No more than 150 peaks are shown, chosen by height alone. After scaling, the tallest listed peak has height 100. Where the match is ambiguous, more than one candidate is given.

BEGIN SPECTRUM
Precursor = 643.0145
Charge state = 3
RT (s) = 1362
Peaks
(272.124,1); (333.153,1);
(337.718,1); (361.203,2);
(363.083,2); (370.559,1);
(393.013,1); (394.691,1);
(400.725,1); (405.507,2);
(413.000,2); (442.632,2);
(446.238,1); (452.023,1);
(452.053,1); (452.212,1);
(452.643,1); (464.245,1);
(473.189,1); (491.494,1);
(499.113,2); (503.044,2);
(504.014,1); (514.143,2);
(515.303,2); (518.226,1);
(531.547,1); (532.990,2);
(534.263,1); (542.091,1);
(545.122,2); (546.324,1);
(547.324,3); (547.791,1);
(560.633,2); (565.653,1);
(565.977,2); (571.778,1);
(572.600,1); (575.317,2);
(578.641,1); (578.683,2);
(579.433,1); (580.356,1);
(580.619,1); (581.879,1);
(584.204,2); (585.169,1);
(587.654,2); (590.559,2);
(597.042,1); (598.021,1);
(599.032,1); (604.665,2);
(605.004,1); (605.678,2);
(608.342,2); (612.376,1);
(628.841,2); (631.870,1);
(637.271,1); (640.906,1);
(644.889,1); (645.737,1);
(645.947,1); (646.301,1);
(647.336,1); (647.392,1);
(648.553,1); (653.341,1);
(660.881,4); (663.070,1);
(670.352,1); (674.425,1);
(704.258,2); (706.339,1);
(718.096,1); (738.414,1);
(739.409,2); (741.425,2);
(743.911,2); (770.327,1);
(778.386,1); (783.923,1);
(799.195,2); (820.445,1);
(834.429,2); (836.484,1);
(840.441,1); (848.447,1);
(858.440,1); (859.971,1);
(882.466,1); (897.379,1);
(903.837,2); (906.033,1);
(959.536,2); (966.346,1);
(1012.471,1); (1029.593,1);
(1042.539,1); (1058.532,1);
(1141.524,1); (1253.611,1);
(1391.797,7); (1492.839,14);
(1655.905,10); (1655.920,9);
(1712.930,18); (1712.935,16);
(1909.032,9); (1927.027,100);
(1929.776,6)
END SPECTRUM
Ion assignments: y5 546.324, y6 +K 674.425, y6(2+) 337.718, y10 1029.593, y10(2+) 515.303, y12(2+) +YK 660.881, y13 +A 1391.797, y14 +T 1492.839, y15 +Y 1655.905, y16 +G 1712.935, b3 +DVG 272.124, b7 770.327, b10 +KGG 1012.471, b12 +QI 1253.611, b16(2+) 840.441, y14-17(2+) 738.414, y16-17(2+) 848.447, b5-18 518.226, b17-17(2+) 882.466, prec 1927.027
ID: DVGYTAYKGGQIKANLTK (prob. 0.99)
Modified residues: none
Chemical formula: C86H139N23O27
Cleavages seen: 11 of 17
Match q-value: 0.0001
Precursor neutral mass: 1926.022 Da
Residues the ladder does not order: D1-V2, Q11-I12, A14-L16, T17-K18

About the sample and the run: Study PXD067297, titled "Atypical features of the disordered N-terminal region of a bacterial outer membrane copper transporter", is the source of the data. Biological source: Caulobacter vibrioides NA1000. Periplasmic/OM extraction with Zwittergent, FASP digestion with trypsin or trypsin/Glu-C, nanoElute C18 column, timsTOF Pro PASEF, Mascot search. Recorded for this sample: strain: NA1000; medium: PYE. Proteins were digested with trypsin. Spectrometer: timsTOF Pro.